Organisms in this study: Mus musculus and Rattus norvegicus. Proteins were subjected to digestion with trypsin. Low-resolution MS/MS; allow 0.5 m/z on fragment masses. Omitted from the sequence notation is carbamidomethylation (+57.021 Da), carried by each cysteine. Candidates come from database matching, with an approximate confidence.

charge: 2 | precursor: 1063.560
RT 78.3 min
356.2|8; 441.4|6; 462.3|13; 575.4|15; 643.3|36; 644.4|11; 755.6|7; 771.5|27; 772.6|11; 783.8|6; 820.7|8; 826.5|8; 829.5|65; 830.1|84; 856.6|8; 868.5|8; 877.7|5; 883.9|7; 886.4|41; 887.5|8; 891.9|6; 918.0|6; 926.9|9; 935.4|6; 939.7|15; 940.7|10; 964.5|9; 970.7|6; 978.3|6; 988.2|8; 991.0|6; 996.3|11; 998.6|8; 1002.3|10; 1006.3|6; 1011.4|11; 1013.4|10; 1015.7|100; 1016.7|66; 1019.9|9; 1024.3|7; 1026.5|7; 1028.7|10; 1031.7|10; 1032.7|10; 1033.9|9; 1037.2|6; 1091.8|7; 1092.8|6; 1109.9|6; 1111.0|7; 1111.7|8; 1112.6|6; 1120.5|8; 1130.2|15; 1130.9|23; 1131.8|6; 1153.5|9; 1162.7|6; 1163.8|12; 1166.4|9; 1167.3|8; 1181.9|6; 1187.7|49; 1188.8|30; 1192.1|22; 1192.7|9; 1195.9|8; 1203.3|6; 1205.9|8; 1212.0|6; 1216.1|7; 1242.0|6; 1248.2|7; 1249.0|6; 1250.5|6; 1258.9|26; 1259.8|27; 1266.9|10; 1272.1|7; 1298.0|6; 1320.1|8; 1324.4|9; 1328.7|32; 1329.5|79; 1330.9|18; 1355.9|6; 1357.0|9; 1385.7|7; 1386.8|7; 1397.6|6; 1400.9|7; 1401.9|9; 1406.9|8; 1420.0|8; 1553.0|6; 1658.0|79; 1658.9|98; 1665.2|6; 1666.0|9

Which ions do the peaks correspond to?
| m/z | ion |
|---|---|
| 356.2 | b3 |
| 441.4 | a4 |
| 462.3 | y3 |
| 575.4 | y4 |
| 771.5 | y6 |
| 772.6 | y6 M+1 |
| 829.5 | y15++ |
| 868.5 | b8 |
| 886.4 | y16++ |
| 939.7 | b9 |
| 940.7 | b9 M+1 |
| 998.6 | y8-NH3 |
| 1015.7 | y8 |
| 1016.7 | y8 M+1 |
| 1111.7 | b11 |
| 1130.9 | y9 |
| 1131.8 | y9 M+1 |
| 1187.7 | y10 |
| 1188.8 | y10 M+1 |
| 1258.9 | y11 |
| 1329.5 | y12 |
| 1355.9 | b13 |
| 1400.9 | y13 |
| 1658.0 | y15 |
| 1658.9 | y15 M+1 |

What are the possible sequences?
ELLIPCAAAGDPFPVITWR
Match probability: 0.99

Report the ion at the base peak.
mz=1015.7; ion=y8; description=the last 8 residues (PFPVITWR), charge 1+

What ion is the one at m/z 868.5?
m/z 868.5 is b8: the first 8 residues (ELLIPCAA), charge 1+.

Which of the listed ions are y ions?
y3, y4, y6, y8, y9, y10, y11, y12, y13, y15 and y16.

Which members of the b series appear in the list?
b3, b8, b9, b11 and b13.